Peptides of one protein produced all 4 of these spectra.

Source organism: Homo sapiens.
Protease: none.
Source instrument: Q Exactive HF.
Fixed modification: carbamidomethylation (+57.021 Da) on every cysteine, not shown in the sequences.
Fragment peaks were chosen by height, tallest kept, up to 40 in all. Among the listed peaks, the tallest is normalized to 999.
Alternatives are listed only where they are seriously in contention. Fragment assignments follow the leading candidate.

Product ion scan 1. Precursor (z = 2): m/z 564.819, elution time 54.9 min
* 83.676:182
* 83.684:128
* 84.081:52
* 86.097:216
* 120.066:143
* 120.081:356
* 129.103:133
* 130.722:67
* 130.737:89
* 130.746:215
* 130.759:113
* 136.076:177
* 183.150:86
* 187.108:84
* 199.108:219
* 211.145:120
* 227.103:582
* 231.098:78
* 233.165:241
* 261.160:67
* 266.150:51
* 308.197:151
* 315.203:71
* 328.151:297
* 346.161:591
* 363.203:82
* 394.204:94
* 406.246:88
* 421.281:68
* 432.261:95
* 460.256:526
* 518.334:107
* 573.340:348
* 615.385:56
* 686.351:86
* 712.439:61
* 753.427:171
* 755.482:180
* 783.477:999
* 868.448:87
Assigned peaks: 120.066 y_1, 346.161 y_3, 211.145 b_2, 421.281 b_4, 518.334 b_5, 615.385 b_6, 712.439 b_7, 783.477 b_8, 231.098 y_2-H2O, 328.151 y_3-H2O, 183.150 a_2, 755.482 a_8, 266.150 internal-PPA, 308.197 internal-PLP, 363.203 internal-PPPA, 460.256 internal-PPPPA, 86.097 imm L/I
Candidate peptides:
1. IPLPPPPAPET, probability 99%

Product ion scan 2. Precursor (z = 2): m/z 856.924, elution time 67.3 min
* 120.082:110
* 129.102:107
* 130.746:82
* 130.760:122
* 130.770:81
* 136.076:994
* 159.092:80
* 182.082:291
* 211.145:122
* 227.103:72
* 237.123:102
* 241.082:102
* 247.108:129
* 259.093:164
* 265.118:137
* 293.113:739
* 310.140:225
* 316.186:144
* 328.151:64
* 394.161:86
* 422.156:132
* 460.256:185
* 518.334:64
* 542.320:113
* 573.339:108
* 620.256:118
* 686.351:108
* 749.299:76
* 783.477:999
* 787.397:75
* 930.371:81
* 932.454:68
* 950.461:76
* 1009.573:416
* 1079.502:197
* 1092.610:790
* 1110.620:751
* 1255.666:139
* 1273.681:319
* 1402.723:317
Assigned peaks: 182.082 y_1, 930.371 y_7, 211.145 b_2, 518.334 b_5, 783.477 b_8, 1009.573 b_10, 1110.620 b_11, 1273.681 b_12, 1402.723 b_13, 293.113 y_2-H2O, 422.156 y_3-H2O, 1092.610 b_11-H2O, 1255.666 b_12-H2O, 227.103 internal-PE, 237.123 internal-TY-CO, 241.082 internal-EE-H2O, 247.108 internal-TY-H2O, 259.093 internal-EE, 265.118 internal-TY, 310.140 internal-PET-H2O, 328.151 internal-PET, 394.161 internal-ETY, 460.256 internal-PPPPA, 620.256 internal-PETYE, 749.299 internal-PETYEE, 136.076 imm Y
Candidate peptides:
1. IPLPPPPAPETYEEY, probability 98%

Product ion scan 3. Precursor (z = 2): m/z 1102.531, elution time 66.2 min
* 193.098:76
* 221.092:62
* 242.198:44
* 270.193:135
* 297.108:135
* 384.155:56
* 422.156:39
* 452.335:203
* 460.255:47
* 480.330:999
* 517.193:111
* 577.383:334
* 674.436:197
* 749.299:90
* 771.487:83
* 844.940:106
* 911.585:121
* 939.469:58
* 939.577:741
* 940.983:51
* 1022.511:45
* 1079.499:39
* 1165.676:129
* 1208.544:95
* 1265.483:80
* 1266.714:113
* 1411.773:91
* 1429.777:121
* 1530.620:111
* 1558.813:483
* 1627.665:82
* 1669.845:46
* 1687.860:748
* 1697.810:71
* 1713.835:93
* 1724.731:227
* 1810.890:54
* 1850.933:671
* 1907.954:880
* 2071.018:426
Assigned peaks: 297.108 y_2, 517.193 y_4, 1265.483 y_10, 1530.620 y_13, 1724.731 y_15, 270.193 b_2, 480.330 b_4, 577.383 b_5, 674.436 b_6, 771.487 b_7, 939.577 b_9, 1165.676 b_11, 1266.714 b_12, 1429.777 b_13, 1558.813 b_14, 1687.860 b_15, 1850.933 b_16, 1907.954 b_17, 2071.018 b_18, 1411.773 b_13-H2O, 1669.845 b_15-H2O, 242.198 a_2, 452.335 a_4, 911.585 a_9, 193.098 internal-YG-CO, 221.092 internal-YG, 384.155 internal-YGY, 422.156 internal-YEE, 460.255 internal-PPPPA, 749.299 internal-PETYEE
Candidate peptides:
1. RIPLPPPPAPETYEEYGYD, probability 99%

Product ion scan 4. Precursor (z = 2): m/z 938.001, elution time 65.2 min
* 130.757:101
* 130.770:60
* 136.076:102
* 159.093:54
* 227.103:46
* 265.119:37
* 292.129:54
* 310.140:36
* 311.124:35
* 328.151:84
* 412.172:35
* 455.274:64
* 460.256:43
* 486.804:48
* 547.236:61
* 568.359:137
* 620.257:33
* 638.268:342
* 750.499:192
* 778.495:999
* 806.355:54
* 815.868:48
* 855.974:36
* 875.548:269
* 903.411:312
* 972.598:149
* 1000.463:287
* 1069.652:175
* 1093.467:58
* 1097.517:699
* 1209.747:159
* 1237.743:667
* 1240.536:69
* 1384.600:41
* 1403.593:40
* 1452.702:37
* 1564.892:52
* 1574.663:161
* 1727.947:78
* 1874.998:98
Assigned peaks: 311.124 y_2, 412.172 y_3, 638.268 y_5, 806.355 y_7, 903.411 y_8, 1000.463 y_9, 1097.517 y_10, 455.274 b_4, 568.359 b_5, 778.495 b_7, 875.548 b_8, 972.598 b_9, 486.804 b_9 2+, 1069.652 b_10, 1237.743 b_12, 1564.892 b_15, 1727.947 b_16, 620.257 y_5-H2O, 855.974 b_16-NH3 2+, 750.499 a_7, 1209.747 a_12, 1874.998 p, 227.103 internal-PE, 265.119 internal-TY, 310.140 internal-PET-H2O, 328.151 internal-PET, 460.256 internal-PPPPA, 136.076 imm Y
Candidate peptides:
1. GIQRIPLPPPPAPETYE, probability 99%

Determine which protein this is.
KH domain-containing, RNA-binding, signal transduction-associated protein 1 (KHDRBS1, Q07666).

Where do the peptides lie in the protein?
GIQRIPLPPPPAPETYE (351-367), RIPLPPPPAPETYEEYGYD (354-372), IPLPPPPAPET (355-365), IPLPPPPAPETYEEY (355-369).

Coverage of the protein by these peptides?
22 of 443 amino acid residues (5%).